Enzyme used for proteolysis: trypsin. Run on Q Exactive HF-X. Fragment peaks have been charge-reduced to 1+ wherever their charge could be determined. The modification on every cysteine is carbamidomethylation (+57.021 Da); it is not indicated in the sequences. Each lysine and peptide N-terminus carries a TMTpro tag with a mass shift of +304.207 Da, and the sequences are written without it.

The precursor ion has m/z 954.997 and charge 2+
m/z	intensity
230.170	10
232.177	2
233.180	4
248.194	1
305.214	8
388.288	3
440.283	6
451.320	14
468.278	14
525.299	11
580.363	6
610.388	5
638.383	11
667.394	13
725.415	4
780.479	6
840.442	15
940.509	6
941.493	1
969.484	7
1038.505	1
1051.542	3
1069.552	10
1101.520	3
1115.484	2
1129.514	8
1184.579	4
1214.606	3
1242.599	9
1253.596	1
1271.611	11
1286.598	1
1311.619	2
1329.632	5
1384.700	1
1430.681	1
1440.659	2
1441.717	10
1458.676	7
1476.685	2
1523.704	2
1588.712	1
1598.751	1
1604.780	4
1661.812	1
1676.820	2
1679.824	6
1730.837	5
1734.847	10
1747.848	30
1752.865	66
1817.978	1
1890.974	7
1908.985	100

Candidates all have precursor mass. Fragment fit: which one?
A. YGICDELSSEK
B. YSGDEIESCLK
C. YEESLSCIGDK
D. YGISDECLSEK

D, i.e. YGISDECLSEK. Per candidate, the matched b and y ions number 12 for A, 6 for B, 4 for C and 20 for D.

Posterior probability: 99%
Ion assignments: tag ion = 305.214, a1 = 440.283, y1 = 451.320, b1 = 468.278, b2 = 525.299, y2 = 580.363, a3 = 610.388, b3 = 638.383, y3 = 667.394, b4 = 725.415, y4 = 780.479, b5 = 840.442, y5 = 940.509, a6 = 941.493, b6 = 969.484, y6-H2O = 1051.542, y6 = 1069.552, a7 = 1101.520, b7 = 1129.514, y7 = 1184.579, a8 = 1214.606, b8 = 1242.599, y8-H2O = 1253.596, y8 = 1271.611, b9-H2O = 1311.619, b9 = 1329.632, y9 = 1384.700, a10 = 1430.681, b10-H2O = 1440.659, y10 = 1441.717, b10 = 1458.676, p = 1908.985